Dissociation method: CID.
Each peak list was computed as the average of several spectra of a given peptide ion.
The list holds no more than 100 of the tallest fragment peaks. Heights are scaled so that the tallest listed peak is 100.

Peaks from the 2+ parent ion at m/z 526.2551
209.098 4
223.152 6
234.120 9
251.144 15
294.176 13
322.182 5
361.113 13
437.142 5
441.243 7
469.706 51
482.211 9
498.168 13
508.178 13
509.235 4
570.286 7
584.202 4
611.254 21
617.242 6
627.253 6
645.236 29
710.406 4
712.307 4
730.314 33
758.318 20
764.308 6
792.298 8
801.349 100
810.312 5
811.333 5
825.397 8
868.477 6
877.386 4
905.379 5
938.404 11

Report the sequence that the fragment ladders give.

Neutral mass 1050.496 Da (precursor m/z 526.2551, 2+).

y series, reading in from the C-terminus, initial value water plus a proton (19.018):
y2 294.176: +275.158 = a gap that fits F + K (order open)
y3 441.243: +147.067 = F
y4 570.286: +129.043 = E
y(n) 730.314: +160.028 = a gap that fits C + G (order open)
y(n) 801.349: +71.035 = A
y(n) 938.404: +137.055 = H
Last y -> MH+ (whole peptide): 113.10 = L/I

From a start of one proton (1.007), the b ions read from the N-terminal end:
b2 251.144: +250.137 = a gap that fits H + L/I (order open)
b3 322.182: +71.038 = A
b(n) 482.211: +160.029 = a gap that fits C + G (order open)
b(n) 611.254: +129.043 = E
b(n) 758.318: +147.064 = F
b(n) 905.379: +147.061 = F
Gap between the last b ion and the whole peptide (MH+, less water): 128.11 = K

What the steps support is LHA{160.029}EFFK; they leave the rest open. Any L could be I.

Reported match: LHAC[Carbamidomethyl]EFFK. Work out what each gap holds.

160.029 = C[Carbamidomethyl] (calculated 160.031)
Its calculated mass is 1050.496 Da, and the precursor gives 1050.496.

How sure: 99%
Annotated peaks: int HA = 209.098 | a2 = 223.152 | b2 = 251.144 | y2 = 294.176 | b3 = 322.182 | int AC[Carbamidomethyl]E = 361.113 | int C[Carbamidomethyl]EF = 437.142 | y3 = 441.243 | y7^2 = 469.706 | b4 = 482.211 | int HAC[Carbamidomethyl]E = 498.168 | int AC[Carbamidomethyl]EF = 508.178 | y4 = 570.286 | int C[Carbamidomethyl]EFF = 584.202 | b5 = 611.254 | y5-18 = 712.307 | y5 = 730.314 | b6 = 758.318 | y6 = 801.349 | a7 = 877.386 | b7 = 905.379 | y7 = 938.404